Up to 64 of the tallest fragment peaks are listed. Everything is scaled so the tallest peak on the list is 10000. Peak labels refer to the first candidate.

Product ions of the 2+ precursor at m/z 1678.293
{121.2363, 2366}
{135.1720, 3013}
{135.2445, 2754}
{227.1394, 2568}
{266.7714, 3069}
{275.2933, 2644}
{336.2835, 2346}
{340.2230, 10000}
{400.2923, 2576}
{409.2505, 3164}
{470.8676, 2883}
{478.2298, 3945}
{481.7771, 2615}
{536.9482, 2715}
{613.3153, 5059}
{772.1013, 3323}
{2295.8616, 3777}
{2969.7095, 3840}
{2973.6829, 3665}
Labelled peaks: 478.2298 is y4+, 227.1394 is b2+ +(ac)-AL, 340.2230 is b3+ +L, 613.3153 is b6+ +SEG, 409.2505 is b4-H2O+
Match: (ac)-ALLSEGLDEVPAAC(cam)LSPC(cam)GPPNPTELFSESR
Certainty: 60%
Other candidates: other 40%

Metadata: The analysed material came from Homo sapiens. Sample conditions: strain: MCF7; material: whole cell lysate; extract: affinity pull-down on immobilised UNC0965 (biotinylated UNC0638). The digest was prepared with trypsin. The spectra were recorded on Q Exactive. Note that fragments of known charge are reported as if singly charged.